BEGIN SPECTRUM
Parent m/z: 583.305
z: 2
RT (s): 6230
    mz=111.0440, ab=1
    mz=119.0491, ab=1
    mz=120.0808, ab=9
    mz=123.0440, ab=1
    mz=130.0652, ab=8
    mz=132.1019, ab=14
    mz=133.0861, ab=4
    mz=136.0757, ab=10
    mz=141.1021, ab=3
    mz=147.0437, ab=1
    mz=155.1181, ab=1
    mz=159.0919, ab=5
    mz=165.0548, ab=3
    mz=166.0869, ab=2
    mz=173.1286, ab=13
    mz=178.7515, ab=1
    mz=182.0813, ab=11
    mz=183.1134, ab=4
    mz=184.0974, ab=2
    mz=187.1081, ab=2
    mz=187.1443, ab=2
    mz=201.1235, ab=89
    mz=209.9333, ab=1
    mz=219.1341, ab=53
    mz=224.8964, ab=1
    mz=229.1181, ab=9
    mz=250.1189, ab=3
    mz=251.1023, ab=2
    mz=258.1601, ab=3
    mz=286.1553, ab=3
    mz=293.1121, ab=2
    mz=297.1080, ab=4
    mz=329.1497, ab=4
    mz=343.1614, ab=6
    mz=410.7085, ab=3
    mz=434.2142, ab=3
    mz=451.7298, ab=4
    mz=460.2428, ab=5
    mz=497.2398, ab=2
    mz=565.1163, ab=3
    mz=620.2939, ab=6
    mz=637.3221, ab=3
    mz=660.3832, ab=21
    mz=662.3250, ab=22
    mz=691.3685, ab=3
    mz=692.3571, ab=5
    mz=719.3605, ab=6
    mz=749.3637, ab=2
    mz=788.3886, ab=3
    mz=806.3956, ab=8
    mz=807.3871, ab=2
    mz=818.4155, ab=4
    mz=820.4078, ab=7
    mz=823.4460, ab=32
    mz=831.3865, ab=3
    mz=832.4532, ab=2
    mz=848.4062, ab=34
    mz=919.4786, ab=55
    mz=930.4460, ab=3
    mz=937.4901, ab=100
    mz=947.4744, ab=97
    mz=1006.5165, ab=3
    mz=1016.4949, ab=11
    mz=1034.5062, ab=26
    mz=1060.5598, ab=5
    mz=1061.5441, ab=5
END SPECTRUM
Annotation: 132.10 = y1; 219.13 = y2; 660.38 = y5; 823.45 = y6; 937.49 = y7; 229.12 = b2; 343.16 = b3; 662.33 = b5; 848.41 = b6; 947.47 = b7; 1034.51 = b8; 919.48 = y7-H2O; 460.24 = y7-H2O²⁺; 831.39 = b6-NH3; 930.45 = b7-NH3; 1016.49 = b8-H2O; 201.12 = a2; 820.41 = a6; 1006.52 = a8; 187.11 = int VS; 258.16 = int WV-CO; 286.16 = int WV; 434.21 = int NYR; 620.29 = int NYRW; 136.08 = imm(Y); 159.09 = imm(W)
Ranked matches: {"DLNYRWVSL": "confident"}
PTMs: none
Elemental formula: C54H80N14O15
Theoretical neutral mass: 1164.5928 Da
Explained intensity: 81%
Bonds covered: 7 of 8
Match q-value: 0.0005
From protein: Beta-mannosidase (MANBA, O00462)
Precursor neutral mass: 1164.595 Da

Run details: Taxon: Homo sapiens. Sample conditions: material: primary tumor tissue (colon); clinical group: colorectal adenocarcinoma; extract: HLA class I peptides (W6/32 immunoprecipitation). The peptides were analyzed without enzymatic digestion. Acquisition instrument: Orbitrap Ascend.